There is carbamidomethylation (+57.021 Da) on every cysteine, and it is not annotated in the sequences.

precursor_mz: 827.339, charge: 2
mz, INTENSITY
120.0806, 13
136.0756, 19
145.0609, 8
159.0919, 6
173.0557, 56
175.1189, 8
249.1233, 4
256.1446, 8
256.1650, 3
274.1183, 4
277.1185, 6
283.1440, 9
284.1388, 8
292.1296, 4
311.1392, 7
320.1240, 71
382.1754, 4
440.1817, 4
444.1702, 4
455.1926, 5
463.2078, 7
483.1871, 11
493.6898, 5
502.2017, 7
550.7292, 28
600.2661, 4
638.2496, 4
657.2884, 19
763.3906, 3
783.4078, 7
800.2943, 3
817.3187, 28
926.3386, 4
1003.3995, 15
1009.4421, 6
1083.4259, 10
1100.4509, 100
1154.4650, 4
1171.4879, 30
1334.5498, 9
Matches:
1. (carb)-EFYAPWCGHCQR	very strong, 99%
Modifications: carbamylation on the N-terminus
Calculated monoisotopic mass: 1652.6613 Da
Explained intensity: 93%
Protein: Protein disulfide-isomerase A6 (PDIA6, Q15084)
Position in protein: 49-60
Taxon: Homo sapiens
Observed mass: 1652.663 Da
Residues whose order the peaks leave open: C10-Q11
What each peak is: 1100.45 y8 | 320.12 b2 | 173.06 b1 | 1171.49 y9 | 817.32 y6 | 550.73 y8(2+) | 657.29 y5 | 136.08 Imm-Y | 1003.40 y7 | 120.08 Imm-F | 483.19 b3 | 1083.43 y8-NH3 | 283.14 FY-CO internal | 1334.55 y10 | 145.06 a1 | 256.14 PW-CO internal | 284.14 PW internal | 175.12 y1 | 463.21 y3 | 311.14 FY internal | 502.20 y7(2+) | 159.09 Imm-W | 455.19 a3 | 493.69 y7-NH3(2+) | 444.17 PWC internal | 638.25 PWCGH internal | 292.13 a2 | 382.18 FYA internal | 1154.47 y9-NH3 | 600.27 y4 | 800.29 y6-NH3

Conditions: The origin of the sample is Homo sapiens. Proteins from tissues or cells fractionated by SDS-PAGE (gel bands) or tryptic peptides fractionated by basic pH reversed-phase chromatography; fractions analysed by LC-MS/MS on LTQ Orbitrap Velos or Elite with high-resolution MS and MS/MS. Conditions of this sample: clinical group: histologically normal; time: adult; material: monocytes; extract: basic reversed-phase peptide fractionation; method: basic reversed-phase fractionation, LTQ Orbitrap Elite; fraction: 15. Fragmentation = HCD.